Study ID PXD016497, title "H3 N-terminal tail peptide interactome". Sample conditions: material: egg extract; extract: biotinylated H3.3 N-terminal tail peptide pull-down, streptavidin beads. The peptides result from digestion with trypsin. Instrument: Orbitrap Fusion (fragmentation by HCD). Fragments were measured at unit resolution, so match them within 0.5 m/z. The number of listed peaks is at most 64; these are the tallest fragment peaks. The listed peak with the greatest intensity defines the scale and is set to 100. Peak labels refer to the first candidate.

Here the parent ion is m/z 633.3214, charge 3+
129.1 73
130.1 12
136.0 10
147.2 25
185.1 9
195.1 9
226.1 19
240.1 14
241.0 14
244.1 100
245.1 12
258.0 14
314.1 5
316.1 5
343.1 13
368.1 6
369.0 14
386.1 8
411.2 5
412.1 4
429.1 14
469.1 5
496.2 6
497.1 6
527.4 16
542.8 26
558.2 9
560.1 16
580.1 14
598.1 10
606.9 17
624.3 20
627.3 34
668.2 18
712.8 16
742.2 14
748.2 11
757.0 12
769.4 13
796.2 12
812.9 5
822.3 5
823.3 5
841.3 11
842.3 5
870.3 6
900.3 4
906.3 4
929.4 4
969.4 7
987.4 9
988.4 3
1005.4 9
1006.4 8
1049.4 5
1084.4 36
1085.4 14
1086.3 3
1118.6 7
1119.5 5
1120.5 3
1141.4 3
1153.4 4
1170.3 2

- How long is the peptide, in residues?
  Number of residues: 17.

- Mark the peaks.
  {"147.2": "y1 +K", "244.1": "y2 +P", "343.1": "y3 +V", "527.4": "y5 +AI", "900.3": "y8 +EDE", "987.4": "y9 +S", "1084.4": "y10 +P", "542.8": "y10²⁺", "606.9": "y11²⁺ +K", "757.0": "y14²⁺ +QTA", "258.0": "b2 +QE", "386.1": "b3 +Q", "129.1": "y1-H2O", "226.1": "y2-H2O", "969.4": "y9-H2O", "240.1": "b2-H2O", "241.0": "b2-NH3", "368.1": "b3-H2O", "369.0": "b3-NH3", "496.2": "b4-H2O", "668.2": "b6-H2O", "712.8": "b13-H2O²⁺", "769.4": "b14-H2O²⁺", "627.3": "prec-H2O³⁺", "988.4": "y9 13C", "1085.4": "y10 13C"}

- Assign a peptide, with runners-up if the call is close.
  QEQQTAKPSEDEAIVPK, very high, 99%

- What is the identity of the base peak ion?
  The annotation at m/z 244.1 is y2, which stands for the last 2 residues (PK), charge 1+.